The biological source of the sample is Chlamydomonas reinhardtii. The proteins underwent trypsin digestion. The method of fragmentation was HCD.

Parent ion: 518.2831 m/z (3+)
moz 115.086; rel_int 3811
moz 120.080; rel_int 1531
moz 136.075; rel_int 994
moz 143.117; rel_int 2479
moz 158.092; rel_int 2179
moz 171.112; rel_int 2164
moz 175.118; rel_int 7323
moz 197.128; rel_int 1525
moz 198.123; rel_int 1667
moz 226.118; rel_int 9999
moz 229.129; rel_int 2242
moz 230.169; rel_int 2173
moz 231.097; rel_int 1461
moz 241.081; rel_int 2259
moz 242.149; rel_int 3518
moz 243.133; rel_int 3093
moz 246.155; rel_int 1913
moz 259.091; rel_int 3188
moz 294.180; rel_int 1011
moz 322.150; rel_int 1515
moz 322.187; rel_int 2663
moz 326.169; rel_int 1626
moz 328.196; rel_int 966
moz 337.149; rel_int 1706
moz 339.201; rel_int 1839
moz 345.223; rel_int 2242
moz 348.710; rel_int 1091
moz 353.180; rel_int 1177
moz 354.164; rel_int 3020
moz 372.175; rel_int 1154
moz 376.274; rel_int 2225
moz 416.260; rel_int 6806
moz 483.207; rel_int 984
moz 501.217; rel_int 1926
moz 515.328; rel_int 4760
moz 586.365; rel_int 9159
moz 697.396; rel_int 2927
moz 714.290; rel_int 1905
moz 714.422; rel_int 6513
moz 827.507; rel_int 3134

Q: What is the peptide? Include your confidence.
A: EELEPQIQAVAVAR (99%)

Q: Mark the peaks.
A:
int. PQ	226.12
y6	586.37
y1	175.12
y4	416.26
y7	714.42
y5	515.33
int. QI	242.15
b2	259.09
y8	827.51
int. EL	243.13
b3-H2O	354.16
y7-NH3	697.40
int. AV-CO	143.12
b2-H2O	241.08
y2-NH3	229.13
y3	345.22
y1-NH3	158.09
int. AV	171.11
b4	501.22
y2	246.16
int. PQI	339.20
int. PQ-CO	198.12
a2	231.10
b3	372.18
b4-H2O	483.21
y3-NH3	328.20

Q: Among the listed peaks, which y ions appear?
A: y1, y2, y3, y4, y5, y6, y7 and y8.